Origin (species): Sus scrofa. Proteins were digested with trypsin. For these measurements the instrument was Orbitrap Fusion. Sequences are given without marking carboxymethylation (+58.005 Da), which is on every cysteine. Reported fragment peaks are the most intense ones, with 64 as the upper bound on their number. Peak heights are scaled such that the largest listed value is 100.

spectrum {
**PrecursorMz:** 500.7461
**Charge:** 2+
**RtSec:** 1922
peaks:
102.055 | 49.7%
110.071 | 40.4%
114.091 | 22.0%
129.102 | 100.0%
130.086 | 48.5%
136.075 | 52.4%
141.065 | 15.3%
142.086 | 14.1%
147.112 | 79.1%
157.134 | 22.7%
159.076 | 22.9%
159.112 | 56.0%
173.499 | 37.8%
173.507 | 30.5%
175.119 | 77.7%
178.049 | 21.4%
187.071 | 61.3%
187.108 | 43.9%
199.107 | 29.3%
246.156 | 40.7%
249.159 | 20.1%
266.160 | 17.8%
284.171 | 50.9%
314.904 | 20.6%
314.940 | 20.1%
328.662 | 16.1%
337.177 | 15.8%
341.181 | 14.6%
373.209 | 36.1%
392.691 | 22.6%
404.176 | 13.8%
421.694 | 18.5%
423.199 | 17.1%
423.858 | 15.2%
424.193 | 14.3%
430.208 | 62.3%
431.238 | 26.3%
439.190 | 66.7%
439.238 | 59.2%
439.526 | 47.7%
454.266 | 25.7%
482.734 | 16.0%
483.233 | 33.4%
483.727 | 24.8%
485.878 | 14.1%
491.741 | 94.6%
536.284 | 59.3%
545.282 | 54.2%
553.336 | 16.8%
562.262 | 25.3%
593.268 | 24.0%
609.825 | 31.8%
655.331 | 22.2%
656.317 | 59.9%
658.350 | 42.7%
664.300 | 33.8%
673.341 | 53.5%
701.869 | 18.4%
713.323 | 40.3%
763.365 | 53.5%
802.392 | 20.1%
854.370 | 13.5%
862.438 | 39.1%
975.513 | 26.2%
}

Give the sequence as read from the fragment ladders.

For precursor m/z 500.7461 and charge 2+: neutral mass 999.478 Da.

The y series is read from the C-terminus and starts from water plus a proton (19.018):
y1 147.112: +128.094 = K
y2 284.171: +137.059 = H
y3 431.238: +147.067 = F
y4 545.282: +114.044 = N
y5 673.341: +128.059 = Q
From the last y ion up to MH+: 327.14 = an open gap

b-ion ladder, read starting at the N-terminus, from a single proton (1.007):
b1 142.086: +141.079 = L/I with the terminal +27.99
b2 199.107: +57.021 = G
b 854.370: +655.263 = an open gap
Subtract the last b ion from the whole peptide (MH+, less water): 128.10 = K

From b 199.107, y 673.341 and the neutral mass: 129.04 = E

Result: (+27.99)-LGEQNFHK, 999.477 Da (calculated). The steps do not tell L from I, so the letters chosen there are not shown by the ladders.

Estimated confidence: 90%
Labelled peaks: 147.11 y1, 284.17 y2, 431.24 y3, 545.28 y4, 673.34 y5, 337.18 y5++, 430.21 y7++, 142.09 b1, 199.11 b2, 854.37 b7, 129.10 y1-H2O, 130.09 y1-NH3, 266.16 y2-H2O, 656.32 y5-NH3, 328.66 y5-NH3++, 392.69 y6-H2O++, 421.69 y7-NH3++, 114.09 a1, 491.74 parent-H2O++, 102.06 immonium E, 110.07 immonium H